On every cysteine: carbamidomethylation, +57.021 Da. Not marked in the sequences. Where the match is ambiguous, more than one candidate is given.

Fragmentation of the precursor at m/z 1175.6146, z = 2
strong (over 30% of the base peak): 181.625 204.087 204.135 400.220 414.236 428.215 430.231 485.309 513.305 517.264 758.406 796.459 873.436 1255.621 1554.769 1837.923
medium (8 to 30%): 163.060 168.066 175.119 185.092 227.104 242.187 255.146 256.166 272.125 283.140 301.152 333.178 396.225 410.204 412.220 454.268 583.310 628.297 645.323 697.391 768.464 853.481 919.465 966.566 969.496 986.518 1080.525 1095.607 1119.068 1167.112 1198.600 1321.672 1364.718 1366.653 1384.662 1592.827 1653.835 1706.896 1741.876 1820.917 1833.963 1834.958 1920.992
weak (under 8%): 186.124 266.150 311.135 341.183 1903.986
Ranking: {"IKGDVPSVGLEGPDIDLQSPEGK": "99%"}
Modified residues: none; Elemental formula: C102H168N26O37; Calculated mass: 2349.2064 Da; Explained intensity: 75%; Bonds covered: 18 of 22; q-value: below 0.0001; Precursor neutral mass: 2349.215 Da; Order not shown by the fragments: G3-D4, P6-S7, P13-D14, G22-K23
Annotation:
1837.923 y18
430.231 y4
517.264 y5
513.305 b5
1554.769 y15
1255.621 y12
758.406 y7
400.220 KGDV internal
485.309 a5
414.236 b4
204.135 y2
796.459 b8
873.436 y8
1095.607 b11
919.465 y18^2
1384.662 y13
986.518 y9
1198.600 y11
645.323 y6
697.391 b7
966.566 b10
1834.958 b18 13C
628.297 y6-NH3
969.496 y9-NH3
272.125 GDV internal
1592.827 b16
1364.718 b14
583.310 PSVGLE internal
1920.992 b19
242.187 b2
185.092 PS internal
853.481 b9
454.268 PSVGL internal
1119.068 y22^2
1653.835 y16
333.178 y3
412.220 y4-H2O
227.104 PE internal
1366.653 y13-H2O
1833.963 b18
301.152 KGD internal
396.225 b4-H2O
768.464 a8
186.124 y2-H2O
341.183 PSVG internal
1903.986 b19-NH3

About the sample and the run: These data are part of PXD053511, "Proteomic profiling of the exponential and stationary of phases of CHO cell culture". The sample is from Cricetulus griseus. Sample details: strain: CHO-K1GS (non-antibody producing); material: cell pellet; medium: CD FortiCHO with 4 mM L-glutamine; treatment: cycloheximide before harvest; dose: 100 µg/ml for 5 min; time: 96 h (exponential phase). Protein digestion was performed with trypsin. Instrument = Orbitrap Eclipse; fragmentation = HCD.